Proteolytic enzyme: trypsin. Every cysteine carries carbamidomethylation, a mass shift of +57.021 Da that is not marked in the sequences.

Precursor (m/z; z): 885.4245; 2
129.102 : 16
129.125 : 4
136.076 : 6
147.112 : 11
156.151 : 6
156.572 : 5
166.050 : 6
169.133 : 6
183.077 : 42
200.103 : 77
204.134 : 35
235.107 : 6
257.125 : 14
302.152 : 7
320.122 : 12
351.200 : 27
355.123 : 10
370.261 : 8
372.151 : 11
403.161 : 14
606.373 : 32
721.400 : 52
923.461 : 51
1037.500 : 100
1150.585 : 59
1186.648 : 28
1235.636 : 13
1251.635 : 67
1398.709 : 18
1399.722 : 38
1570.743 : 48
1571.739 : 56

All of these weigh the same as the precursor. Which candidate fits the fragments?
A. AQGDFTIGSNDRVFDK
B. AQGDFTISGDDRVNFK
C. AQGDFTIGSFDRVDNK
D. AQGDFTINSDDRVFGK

Final answer: D, AQGDFTINSDDRVFGK. b and y ions with a match: 9 for A, 9 for B, 9 for C and 14 for D.

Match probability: 0.99
Peaks accounted for:
y1+: 147.112
y2+: 204.134
y3+: 351.200
y5+: 606.373
y6+: 721.400
y8+: 923.461
y9+: 1037.500
y10+: 1150.585
y11+: 1251.635
y12+: 1398.709
y14+: 1570.743
b2+: 200.103
b3+: 257.125
b4+: 372.151
y1-H2O+: 129.102
b2-NH3+: 183.077
b4-NH3+: 355.123
internal GDF: 320.122
y14+ M+1: 1571.739